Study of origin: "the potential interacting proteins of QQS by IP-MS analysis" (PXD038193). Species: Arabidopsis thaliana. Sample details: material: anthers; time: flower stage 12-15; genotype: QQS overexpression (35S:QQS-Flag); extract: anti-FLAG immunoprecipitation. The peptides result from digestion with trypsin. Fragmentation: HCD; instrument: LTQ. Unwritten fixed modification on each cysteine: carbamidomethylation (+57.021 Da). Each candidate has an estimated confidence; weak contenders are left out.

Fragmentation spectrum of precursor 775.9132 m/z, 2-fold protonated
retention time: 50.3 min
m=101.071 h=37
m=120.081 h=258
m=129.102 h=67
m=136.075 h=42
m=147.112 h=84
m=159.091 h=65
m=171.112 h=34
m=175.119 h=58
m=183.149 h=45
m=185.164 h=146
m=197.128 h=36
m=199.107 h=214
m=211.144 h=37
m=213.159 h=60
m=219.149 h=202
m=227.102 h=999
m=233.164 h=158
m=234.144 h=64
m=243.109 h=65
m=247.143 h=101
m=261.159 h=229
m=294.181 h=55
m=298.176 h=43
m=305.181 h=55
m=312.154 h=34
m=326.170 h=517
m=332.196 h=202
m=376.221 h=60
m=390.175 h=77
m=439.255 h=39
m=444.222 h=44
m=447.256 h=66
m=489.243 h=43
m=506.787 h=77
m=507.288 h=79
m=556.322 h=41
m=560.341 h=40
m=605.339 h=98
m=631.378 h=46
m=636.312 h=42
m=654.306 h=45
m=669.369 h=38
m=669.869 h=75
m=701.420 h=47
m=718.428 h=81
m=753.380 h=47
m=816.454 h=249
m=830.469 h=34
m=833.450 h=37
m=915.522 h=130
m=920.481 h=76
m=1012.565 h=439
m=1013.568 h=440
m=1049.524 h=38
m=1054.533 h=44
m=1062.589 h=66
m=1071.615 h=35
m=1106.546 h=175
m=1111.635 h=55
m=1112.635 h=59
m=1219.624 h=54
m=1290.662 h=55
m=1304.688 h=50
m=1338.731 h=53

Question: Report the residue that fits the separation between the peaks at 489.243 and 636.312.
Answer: Peak-to-peak difference 147.069; matches phenylalanine (F), residue mass 147.068.

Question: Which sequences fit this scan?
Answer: VFGGQFVGQALAAASK [90%]

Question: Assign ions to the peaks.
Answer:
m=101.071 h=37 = Imm-Q
m=120.081 h=258 = Imm-F
m=129.102 h=67 = y1-H2O
m=136.075 h=42 = none
m=147.112 h=84 = y1
m=159.091 h=65 = none
m=171.112 h=34 = none
m=175.119 h=58 = none
m=183.149 h=45 = none
m=185.164 h=146 = none
m=197.128 h=36 = none
m=199.107 h=214 = none
m=211.144 h=37 = none
m=213.159 h=60 = none
m=219.149 h=202 = a2
m=227.102 h=999 = none
m=233.164 h=158 = none
m=234.144 h=64 = y2
m=243.109 h=65 = int. GGQ
m=247.143 h=101 = b2
m=261.159 h=229 = none
m=294.181 h=55 = none
m=298.176 h=43 = none
m=305.181 h=55 = y3
m=312.154 h=34 = none
m=326.170 h=517 = none
m=332.196 h=202 = none
m=376.221 h=60 = y4
m=390.175 h=77 = int. FGGQ
m=439.255 h=39 = none
m=444.222 h=44 = none
m=447.256 h=66 = y5
m=489.243 h=43 = b5
m=506.787 h=77 = none
m=507.288 h=79 = none
m=556.322 h=41 = none
m=560.341 h=40 = y6
m=605.339 h=98 = none
m=631.378 h=46 = y7
m=636.312 h=42 = b6
m=654.306 h=45 = none
m=669.369 h=38 = none
m=669.869 h=75 = none
m=701.420 h=47 = none
m=718.428 h=81 = none
m=753.380 h=47 = none
m=816.454 h=249 = y9
m=830.469 h=34 = none
m=833.450 h=37 = none
m=915.522 h=130 = y10
m=920.481 h=76 = none
m=1012.565 h=439 = none
m=1013.568 h=440 = none
m=1049.524 h=38 = none
m=1054.533 h=44 = none
m=1062.589 h=66 = y11
m=1071.615 h=35 = none
m=1106.546 h=175 = none
m=1111.635 h=55 = none
m=1112.635 h=59 = none
m=1219.624 h=54 = none
m=1290.662 h=55 = none
m=1304.688 h=50 = y14
m=1338.731 h=53 = none
Probable second peptide in the scan: LVPEVPVDVNEVLK [z=2] - b2 213.159, b4 439.255, y6 701.420, y9 1012.565, y10 1111.635